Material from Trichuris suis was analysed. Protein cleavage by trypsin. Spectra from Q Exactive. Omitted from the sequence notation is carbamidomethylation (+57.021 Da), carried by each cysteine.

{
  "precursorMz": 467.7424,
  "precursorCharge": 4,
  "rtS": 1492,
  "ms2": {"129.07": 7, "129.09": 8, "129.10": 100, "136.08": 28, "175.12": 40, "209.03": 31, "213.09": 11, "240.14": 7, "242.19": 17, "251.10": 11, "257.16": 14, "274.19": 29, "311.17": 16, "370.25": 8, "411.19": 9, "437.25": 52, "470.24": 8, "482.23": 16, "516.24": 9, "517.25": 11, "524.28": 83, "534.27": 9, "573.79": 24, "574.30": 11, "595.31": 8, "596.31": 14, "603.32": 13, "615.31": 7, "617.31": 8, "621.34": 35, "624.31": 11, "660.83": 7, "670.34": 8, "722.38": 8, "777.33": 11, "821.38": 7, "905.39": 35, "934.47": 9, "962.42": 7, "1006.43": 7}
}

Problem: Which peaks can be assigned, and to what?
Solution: {"y4": 524.28, "y3": 437.25, "y1": 175.12, "y5": 621.34, "y2": 274.19, "immonium Y": 136.08, "b9²⁺": 573.79, "b2": 242.19, "y5²⁺": 311.17, "y2-NH3": 257.16, "y10²⁺": 596.31, "y5-H2O": 603.32, "b10²⁺": 624.31, "PD internal": 213.09, "SY internal": 251.10, "y8": 934.47, "TRPD internal": 470.24, "b3": 370.25, "y6": 722.38, "b10-H2O²⁺": 615.31, "y11-H2O²⁺": 660.83}

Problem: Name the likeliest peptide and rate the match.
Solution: LKQCFTRPDTPSYVR (prob. 99%)

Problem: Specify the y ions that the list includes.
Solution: y1, y2, y3, y4, y5, y6, y8 and y10.